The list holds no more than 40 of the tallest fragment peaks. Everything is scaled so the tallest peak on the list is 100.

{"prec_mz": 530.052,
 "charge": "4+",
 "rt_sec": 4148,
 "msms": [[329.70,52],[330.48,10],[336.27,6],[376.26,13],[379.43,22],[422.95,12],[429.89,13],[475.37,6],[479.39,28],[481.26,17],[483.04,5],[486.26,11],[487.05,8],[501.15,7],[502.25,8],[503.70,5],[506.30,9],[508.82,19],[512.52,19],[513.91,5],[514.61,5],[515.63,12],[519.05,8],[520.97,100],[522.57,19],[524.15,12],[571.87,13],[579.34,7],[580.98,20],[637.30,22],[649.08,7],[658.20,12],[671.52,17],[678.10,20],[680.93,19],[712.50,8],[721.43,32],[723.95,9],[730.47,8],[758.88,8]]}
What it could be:
1) (+229.16)-AAEGISSDSLLSVPGQK(+229.16): 0.99
Molecular formula: C86[13C]8H159N21[15N]2O31 | Calculated monoisotopic mass: 2116.1781 Da | Intensity explained: 44% | Bonds covered: 9 of 16 | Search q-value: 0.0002 | Protein: DmX-like protein 2 (Dmxl2, Q8BPN8) | Protein positions: 925-941 | Neutral mass: 2116.179 Da
Peak labels: y4^2+ = 329.70, b13-H2O^2+ = 721.43, y7^2+ = 479.39, b11^2+ or y10^2+ = 637.30, y5^2+ = 379.43, b10^2+ = 580.98, b5 or y11-H2O^2+ = 671.52, y1 = 376.26, y6^2+ = 422.95, y4 = 658.20, b9^2+ = 524.15, y2-H2O = 486.26, y12^2+ = 723.95, y9^2+ = 579.34, b3 = 501.15

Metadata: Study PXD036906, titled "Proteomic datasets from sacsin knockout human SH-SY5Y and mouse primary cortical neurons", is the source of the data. Sample origin: Mus musculus. The digesting enzyme was trypsin. Fragment ions were generated by CID. The fragment scans are low resolution (about ±0.5 m/z).